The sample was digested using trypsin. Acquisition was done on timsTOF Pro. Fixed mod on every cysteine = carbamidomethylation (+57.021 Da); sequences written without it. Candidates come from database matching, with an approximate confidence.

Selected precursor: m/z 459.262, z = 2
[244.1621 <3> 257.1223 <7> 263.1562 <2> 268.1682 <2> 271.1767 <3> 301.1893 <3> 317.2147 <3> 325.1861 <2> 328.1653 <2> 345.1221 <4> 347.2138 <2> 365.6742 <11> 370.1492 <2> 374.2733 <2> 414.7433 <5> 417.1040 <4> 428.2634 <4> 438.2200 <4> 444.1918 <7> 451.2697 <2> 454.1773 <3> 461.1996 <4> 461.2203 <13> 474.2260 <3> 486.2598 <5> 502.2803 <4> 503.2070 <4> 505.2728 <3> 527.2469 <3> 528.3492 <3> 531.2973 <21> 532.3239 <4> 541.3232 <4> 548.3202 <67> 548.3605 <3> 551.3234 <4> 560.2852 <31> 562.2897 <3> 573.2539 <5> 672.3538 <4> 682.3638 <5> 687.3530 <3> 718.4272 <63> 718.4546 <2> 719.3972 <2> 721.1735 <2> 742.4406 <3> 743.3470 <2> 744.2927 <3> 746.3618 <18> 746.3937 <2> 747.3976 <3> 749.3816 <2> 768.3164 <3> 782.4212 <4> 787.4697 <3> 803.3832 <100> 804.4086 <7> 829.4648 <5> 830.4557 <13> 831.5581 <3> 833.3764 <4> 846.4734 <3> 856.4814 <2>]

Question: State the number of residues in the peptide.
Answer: Number of residues: 8.

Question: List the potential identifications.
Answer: AQGLPLYR
ID confidence: firm, 98%

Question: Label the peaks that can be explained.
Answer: 257.12 is b3, 268.17 is int(GLP), 451.27 is y3, 531.30 is y4-NH3, 548.32 is y4, 718.43 is y6, 829.46 is y7-NH3, 846.47 is y7

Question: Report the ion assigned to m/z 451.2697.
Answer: Identity of m/z 451.2697: y3 - the last 3 residues (LYR), charge 1+.

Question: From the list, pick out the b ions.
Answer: b3.

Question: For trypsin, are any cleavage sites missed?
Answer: No missed cleavages.